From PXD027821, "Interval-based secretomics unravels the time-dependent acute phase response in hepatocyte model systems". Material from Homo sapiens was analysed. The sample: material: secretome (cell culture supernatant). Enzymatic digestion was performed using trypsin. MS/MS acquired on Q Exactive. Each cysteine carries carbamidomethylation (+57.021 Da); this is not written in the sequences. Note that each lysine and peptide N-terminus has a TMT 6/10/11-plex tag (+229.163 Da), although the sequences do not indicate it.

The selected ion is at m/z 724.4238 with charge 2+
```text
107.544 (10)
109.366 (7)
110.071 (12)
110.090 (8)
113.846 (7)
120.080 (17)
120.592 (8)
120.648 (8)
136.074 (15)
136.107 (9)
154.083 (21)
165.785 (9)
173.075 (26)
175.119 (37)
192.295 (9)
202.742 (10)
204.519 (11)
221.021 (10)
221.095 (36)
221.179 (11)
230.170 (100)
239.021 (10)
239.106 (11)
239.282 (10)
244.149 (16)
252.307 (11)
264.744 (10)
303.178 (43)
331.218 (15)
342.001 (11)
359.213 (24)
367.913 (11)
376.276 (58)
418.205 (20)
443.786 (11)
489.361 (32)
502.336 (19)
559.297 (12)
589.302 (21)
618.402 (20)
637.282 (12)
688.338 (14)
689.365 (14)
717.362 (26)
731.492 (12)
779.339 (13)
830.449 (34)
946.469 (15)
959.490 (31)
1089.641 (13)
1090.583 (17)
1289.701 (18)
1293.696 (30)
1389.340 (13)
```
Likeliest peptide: ETEQLEIK, 99%
Modifications: only the fixed ones; Chemical formula: C58[13C]8H112N12[15N]2O21; Explained intensity: 40%; Bonds covered: 6 of 7; Protein: Condensin complex subunit 3 (NCAPG, Q9BPX3); Residues: 538-545; Taxon: Homo sapiens; Observed mass: 1446.833 Da
Fragment ions:
376.276: y1
489.361: y2
618.402: y3
731.492: y4
1089.641: y7
359.213: b1
589.302: b3
717.362: b4
830.449: b5
959.490: b6
331.218: a1
689.365: a4
230.170: cleaved tag